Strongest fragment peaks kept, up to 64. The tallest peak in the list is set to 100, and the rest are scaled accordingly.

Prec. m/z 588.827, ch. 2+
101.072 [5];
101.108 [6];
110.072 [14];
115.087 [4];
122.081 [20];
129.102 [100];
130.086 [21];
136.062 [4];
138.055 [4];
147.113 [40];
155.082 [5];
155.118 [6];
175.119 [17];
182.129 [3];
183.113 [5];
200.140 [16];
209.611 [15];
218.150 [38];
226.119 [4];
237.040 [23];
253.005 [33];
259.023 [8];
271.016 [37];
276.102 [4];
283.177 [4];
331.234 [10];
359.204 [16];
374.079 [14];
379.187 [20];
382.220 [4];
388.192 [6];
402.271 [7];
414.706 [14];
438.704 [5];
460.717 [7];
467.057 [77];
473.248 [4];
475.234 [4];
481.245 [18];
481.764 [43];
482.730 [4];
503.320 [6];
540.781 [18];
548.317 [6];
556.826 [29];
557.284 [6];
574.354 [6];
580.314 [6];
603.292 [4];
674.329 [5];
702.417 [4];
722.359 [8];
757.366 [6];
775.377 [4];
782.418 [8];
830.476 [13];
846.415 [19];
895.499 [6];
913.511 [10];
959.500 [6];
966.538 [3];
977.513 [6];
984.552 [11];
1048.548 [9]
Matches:
#1 KAM[Oxidation]GAQATALAK (near certain, 99%)
Mods: oxidation on M3
Elemental formula: C49H89N15O16S
Theoretical neutral mass: 1175.6332 Da
Intensity explained: 52%
Bonds covered: 10 of 11
Measured neutral mass: 1175.639 Da
Order not fixed by the main ion series: G4-A5
Identified fragments: 129.102 -> y1-H2O, 147.113 -> y1, 218.150 -> y2, 556.826 -> precursor-CH4SO++, 130.086 -> y1-NH3, 379.187 -> b8-H2O++, 846.415 -> b9, 200.140 -> b2, 414.706 -> b9-H2O++, 830.476 -> y9, 984.552 -> y11-CH4SO, 913.511 -> y10-CH4SO, 331.234 -> y3, 1048.548 -> y11, 782.418 -> b9-CH4SO, 402.271 -> y4, 757.366 -> b8-H2O, 977.513 -> y10, 580.314 -> precursor-NH3++, 959.500 -> b10, 574.354 -> y6, 101.108 -> a1, 388.192 -> b8++, 895.499 -> b10-CH4SO, 503.320 -> y5, 183.113 -> b2-NH3, 101.072 -> immonium Q, 674.329 -> b7, 283.177 -> b3-CH4SO, 276.102 -> int. AM[Oxidation]G, 775.377 -> b8, 702.417 -> y7, 603.292 -> b6, 475.234 -> b5, 182.129 -> b2-H2O, 966.538 -> b11-CH4SO

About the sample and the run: The sample material stems from Macrostomum lignano. The sample: strain: DV1. Digestion was done with trypsin. Acquired on Q Exactive with HCD.